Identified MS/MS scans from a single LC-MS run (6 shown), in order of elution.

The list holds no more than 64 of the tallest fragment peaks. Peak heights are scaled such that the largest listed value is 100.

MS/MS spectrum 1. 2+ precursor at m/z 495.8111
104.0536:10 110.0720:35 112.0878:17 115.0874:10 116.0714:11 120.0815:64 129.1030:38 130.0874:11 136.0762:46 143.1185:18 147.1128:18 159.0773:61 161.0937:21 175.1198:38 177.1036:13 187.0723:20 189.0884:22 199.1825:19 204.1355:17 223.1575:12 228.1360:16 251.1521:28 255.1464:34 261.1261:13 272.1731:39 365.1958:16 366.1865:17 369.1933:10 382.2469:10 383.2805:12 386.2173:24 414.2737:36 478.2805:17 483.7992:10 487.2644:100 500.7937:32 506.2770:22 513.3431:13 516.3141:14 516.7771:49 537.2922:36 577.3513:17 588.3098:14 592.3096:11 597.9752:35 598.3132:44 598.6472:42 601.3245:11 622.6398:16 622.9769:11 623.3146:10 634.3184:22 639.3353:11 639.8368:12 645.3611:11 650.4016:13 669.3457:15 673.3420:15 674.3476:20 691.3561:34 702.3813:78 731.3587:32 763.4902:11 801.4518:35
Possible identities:
1. AGVLHVPLGK, high, 90%
Mods: none | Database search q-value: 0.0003 | Measured neutral mass: 989.608 Da
Fragment ions: [(110.0720, "imm(H)"), (129.1030, "y1-H2O"), (130.0874, "y1-NH3"), (147.1128, "y1"), (204.1355, "y2"), (228.1360, "b3"), (382.2469, "y7(2+)"), (414.2737, "y4"), (478.2805, "b5"), (513.3431, "y5"), (577.3513, "b6"), (650.4016, "y6"), (763.4902, "y7")]
Probably co-isolated: TSVGELVER, 2+, precursor 495.27. Ions: y1 175.1198, b2 189.0884, y4 516.3141, y5 645.3611, y6 702.3813, y7 801.4518

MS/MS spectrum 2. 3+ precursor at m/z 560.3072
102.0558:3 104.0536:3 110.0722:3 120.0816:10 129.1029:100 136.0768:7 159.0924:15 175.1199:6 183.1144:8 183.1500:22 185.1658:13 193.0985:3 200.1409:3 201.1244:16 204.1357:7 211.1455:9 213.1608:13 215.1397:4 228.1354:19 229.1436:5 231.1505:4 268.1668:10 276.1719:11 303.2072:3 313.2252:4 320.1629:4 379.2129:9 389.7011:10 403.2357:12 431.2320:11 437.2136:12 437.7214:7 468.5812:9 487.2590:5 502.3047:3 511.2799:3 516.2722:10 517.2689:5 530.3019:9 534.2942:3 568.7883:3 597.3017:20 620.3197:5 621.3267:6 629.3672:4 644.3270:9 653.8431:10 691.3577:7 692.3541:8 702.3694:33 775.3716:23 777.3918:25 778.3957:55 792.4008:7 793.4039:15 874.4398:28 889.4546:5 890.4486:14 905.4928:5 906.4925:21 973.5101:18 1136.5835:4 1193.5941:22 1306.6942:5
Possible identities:
1. FKPLGYVVMQHGFR, very high, 99%
Mods: none | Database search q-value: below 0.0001 | Measured neutral mass: 1677.900 Da
Fragment ions: [(104.0536, "imm(M)"), (110.0722, "imm(H)"), (120.0816, "imm(F)"), (136.0768, "imm(Y)"), (175.1199, "y1"), (268.1668, "internal PLG"), (276.1719, "b2"), (320.1629, "internal GYV"), (379.2129, "y3"), (403.2357, "b7(2+)"), (431.2320, "internal PLGY"), (437.7214, "y7(2+)"), (468.5812, "y12(3+)"), (487.2590, "y8(2+)"), (511.2799, "y13(3+)"), (516.2722, "y4"), (530.3019, "internal PLGYV"), (568.7883, "y9(2+)"), (597.3017, "y10(2+)"), (629.3672, "internal PLGYVV"), (644.3270, "y5"), (653.8431, "y11(2+)"), (702.3694, "y12(2+)"), (775.3716, "y6"), (874.4398, "y7"), (973.5101, "y8"), (1136.5835, "y9"), (1193.5941, "y10")]

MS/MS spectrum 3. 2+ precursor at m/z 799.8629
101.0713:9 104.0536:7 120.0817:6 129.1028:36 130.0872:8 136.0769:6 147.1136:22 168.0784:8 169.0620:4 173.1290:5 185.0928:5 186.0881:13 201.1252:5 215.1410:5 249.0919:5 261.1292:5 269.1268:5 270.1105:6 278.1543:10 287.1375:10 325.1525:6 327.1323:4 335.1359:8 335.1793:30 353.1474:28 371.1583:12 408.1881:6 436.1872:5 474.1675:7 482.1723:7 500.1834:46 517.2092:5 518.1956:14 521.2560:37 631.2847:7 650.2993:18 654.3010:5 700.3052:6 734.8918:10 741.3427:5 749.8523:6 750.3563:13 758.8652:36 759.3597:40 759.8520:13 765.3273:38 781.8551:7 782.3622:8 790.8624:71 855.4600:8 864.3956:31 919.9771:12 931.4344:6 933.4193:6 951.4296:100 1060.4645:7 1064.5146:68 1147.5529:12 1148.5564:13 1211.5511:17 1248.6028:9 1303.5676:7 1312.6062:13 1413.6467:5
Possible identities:
1. QGTTM(+15.99)LSVDEWGMK, high, 90%
Mods: oxidation on M5 | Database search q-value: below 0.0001 | Measured neutral mass: 1597.711 Da
Fragment ions: [(101.0713, "a1"), (104.0536, "imm(M)"), (129.1028, "y1-H2O"), (130.0872, "y1-NH3"), (147.1136, "y1"), (168.0784, "b2-H2O"), (169.0620, "b2-NH3"), (173.1290, "internal LS-CO"), (186.0881, "b2"), (201.1252, "internal LS"), (249.0919, "internal TM(+15.99)"), (261.1292, "y2-NH3"), (269.1268, "b3-H2O"), (270.1105, "b3-NH3"), (278.1543, "y2"), (287.1375, "b3"), (335.1793, "y3"), (371.1583, "b4-NH3"), (517.2092, "b5-H2O"), (518.1956, "b5-NH3"), (521.2560, "y4"), (631.2847, "b6-NH3"), (650.2993, "y5"), (765.3273, "y6"), (790.8624, "parent-H2O(2+)"), (864.3956, "y7"), (933.4193, "y8-H2O"), (951.4296, "y8"), (1060.4645, "b10-H2O"), (1064.5146, "y9"), (1147.5529, "y10-CH4SO"), (1148.5564, "y10-CH4SO isotope"), (1211.5511, "y10"), (1248.6028, "y11-CH4SO"), (1303.5676, "b12-H2O"), (1312.6062, "y11"), (1413.6467, "y12")]

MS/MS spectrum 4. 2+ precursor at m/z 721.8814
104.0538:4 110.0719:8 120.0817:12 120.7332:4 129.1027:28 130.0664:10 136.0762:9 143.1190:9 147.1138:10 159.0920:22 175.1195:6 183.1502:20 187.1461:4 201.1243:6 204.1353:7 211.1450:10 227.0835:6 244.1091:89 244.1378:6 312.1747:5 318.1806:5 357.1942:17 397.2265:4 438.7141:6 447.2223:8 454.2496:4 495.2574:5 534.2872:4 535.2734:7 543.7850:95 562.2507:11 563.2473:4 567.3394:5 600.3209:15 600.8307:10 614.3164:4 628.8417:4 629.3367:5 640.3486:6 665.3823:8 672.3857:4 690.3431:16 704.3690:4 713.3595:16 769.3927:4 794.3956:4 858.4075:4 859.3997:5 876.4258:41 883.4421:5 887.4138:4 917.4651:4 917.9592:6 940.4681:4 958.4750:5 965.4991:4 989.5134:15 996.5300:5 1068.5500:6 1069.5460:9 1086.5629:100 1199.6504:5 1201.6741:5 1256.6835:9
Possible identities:
1. WGLPIWKDENGK, very high, 99%
Mods: none | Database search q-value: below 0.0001 | Measured neutral mass: 1441.748 Da
Fragment ions: [(129.1027, "y1-H2O"), (147.1138, "y1"), (159.0920, "imm(W)"), (183.1502, "internal LP-CO"), (204.1353, "y2"), (211.1450, "internal LP"), (244.1091, "b2"), (318.1806, "y3"), (357.1942, "b3"), (397.2265, "internal PIW"), (438.7141, "y7(2+)"), (447.2223, "y4"), (454.2496, "b4"), (495.2574, "y8(2+)"), (535.2734, "y9-NH3(2+)"), (543.7850, "y9(2+)"), (562.2507, "y5"), (567.3394, "b5"), (600.3209, "y10(2+)"), (628.8417, "y11(2+)"), (640.3486, "internal PIWKD"), (690.3431, "y6"), (713.3595, "parent-NH3(2+)"), (769.3927, "internal PIWKDE"), (858.4075, "y7-H2O"), (859.3997, "y7-NH3"), (876.4258, "y7"), (989.5134, "y8"), (996.5300, "b8"), (1068.5500, "y9-H2O"), (1069.5460, "y9-NH3"), (1086.5629, "y9"), (1199.6504, "y10"), (1256.6835, "y11")]

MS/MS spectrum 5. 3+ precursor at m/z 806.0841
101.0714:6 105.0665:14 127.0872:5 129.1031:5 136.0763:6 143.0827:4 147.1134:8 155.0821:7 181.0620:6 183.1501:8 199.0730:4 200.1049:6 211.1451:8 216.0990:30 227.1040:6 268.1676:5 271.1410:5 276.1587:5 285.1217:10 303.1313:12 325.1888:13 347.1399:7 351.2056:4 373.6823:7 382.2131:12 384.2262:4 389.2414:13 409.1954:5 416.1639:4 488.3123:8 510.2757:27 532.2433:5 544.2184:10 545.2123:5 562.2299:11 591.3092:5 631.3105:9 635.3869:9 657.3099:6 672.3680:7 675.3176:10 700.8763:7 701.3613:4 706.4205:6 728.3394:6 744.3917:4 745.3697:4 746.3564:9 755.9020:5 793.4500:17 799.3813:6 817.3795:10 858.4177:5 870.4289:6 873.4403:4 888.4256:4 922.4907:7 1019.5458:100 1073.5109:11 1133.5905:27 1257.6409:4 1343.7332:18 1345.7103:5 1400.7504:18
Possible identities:
1. SQSMGAIAAAQGPLNPESAFVLEK, very high, 99%
Mods: none | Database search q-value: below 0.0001 | Measured neutral mass: 2415.230 Da
Fragment ions: [(101.0714, "imm(Q)"), (127.0872, "internal GP-CO"), (129.1031, "y1-H2O"), (143.0827, "internal AA"), (147.1134, "y1"), (155.0821, "internal GP"), (183.1501, "internal PL-CO"), (199.0730, "b2-NH3"), (200.1049, "internal AQ"), (211.1451, "internal PL"), (216.0990, "b2"), (227.1040, "internal PE"), (268.1676, "internal GPL"), (271.1410, "internal AAQ"), (276.1587, "y2"), (285.1217, "b3-H2O"), (303.1313, "b3"), (325.1888, "internal PLN"), (347.1399, "internal QSM"), (382.2131, "internal GPLN"), (389.2414, "y3"), (416.1639, "b4-H2O"), (488.3123, "y4"), (510.2757, "y9(2+)"), (532.2433, "internal PESAF"), (544.2184, "b6-H2O"), (545.2123, "b6-NH3"), (562.2299, "b6"), (631.3105, "internal PESAFV"), (635.3869, "y5"), (657.3099, "b7-H2O"), (672.3680, "y12(2+)"), (675.3176, "b7"), (700.8763, "y13(2+)"), (706.4205, "y6"), (728.3394, "b8-H2O"), (746.3564, "b8"), (755.9020, "y14-H2O(2+)"), (793.4500, "y7"), (799.3813, "b9-H2O"), (817.3795, "b9"), (870.4289, "b10-H2O"), (888.4256, "b10"), (922.4907, "y8"), (1019.5458, "y9"), (1073.5109, "b12"), (1133.5905, "y10"), (1343.7332, "y12"), (1400.7504, "y13")]

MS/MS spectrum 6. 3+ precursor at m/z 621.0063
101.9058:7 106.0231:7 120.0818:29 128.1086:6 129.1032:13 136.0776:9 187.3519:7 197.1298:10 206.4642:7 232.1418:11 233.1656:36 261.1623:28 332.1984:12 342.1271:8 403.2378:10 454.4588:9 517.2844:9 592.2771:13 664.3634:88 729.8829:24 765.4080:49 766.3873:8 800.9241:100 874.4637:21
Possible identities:
1. LFAAMPVAMALIDREGR, high, 90%
Mods: none | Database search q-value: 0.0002 | Measured neutral mass: 1859.997 Da
Fragment ions: [(120.0818, "imm(F)"), (197.1298, "internal PV"), (232.1418, "y2"), (233.1656, "a2"), (261.1623, "b2"), (332.1984, "b3"), (403.2378, "b4"), (517.2844, "y4"), (664.3634, "y12(2+)"), (729.8829, "y13(2+)"), (765.4080, "y14(2+)"), (800.9241, "y15(2+)"), (874.4637, "y16(2+)")]

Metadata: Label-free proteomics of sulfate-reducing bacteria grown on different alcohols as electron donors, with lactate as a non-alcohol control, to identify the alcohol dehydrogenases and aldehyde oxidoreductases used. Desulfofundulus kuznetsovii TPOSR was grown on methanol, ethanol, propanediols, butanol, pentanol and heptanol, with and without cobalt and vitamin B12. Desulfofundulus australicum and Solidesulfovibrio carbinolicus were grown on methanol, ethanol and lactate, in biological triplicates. Sample conditions: material: cells; genotype: wild type; treatment: electron donor: methanol; dose: 20 mM; medium: sulfate basal medium with cobalt and vitamin B12; time: mid-exponential phase. The proteins were cleaved with trypsin. Measured on Orbitrap Exploris 480 (HCD).